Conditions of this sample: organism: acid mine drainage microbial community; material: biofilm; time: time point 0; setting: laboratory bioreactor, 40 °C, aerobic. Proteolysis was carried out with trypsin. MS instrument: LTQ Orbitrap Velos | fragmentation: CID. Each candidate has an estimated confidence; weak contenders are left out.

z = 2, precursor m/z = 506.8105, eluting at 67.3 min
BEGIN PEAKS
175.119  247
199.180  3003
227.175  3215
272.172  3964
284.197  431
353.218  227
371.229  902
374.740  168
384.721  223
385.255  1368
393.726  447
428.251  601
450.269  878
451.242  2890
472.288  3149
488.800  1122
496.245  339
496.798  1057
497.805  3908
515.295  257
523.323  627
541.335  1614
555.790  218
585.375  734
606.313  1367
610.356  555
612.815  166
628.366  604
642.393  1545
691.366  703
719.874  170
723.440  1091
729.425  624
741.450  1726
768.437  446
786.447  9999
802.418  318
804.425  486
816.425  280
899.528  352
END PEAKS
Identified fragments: 175.119: y1 | 272.172: y2 | 385.255: y3 | 472.288: y4 | 585.375: y5 | 642.393: y6 | 729.425: y7 | 786.447: y8 | 393.726: y8²⁺ | 899.528: y9 | 450.269: y9²⁺ | 227.175: b2 | 284.197: b3 | 371.229: b4 | 428.251: b5 | 541.335: b6 | 628.366: b7 | 741.450: b8 | 768.437: y8-H2O | 384.721: y8-H2O²⁺ | 353.218: b4-H2O | 523.323: b6-H2O | 610.356: b7-H2O | 723.440: b8-H2O | 199.180: a2 | 497.805: parent-H2O²⁺
Likeliest peptide: ILGSGLSIPR (prob. 99%)
Calculated mass: 1011.6077 Da; Matched intensity: 82%; Bond coverage: 9 of 9; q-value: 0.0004; Measured neutral mass: 1011.606 Da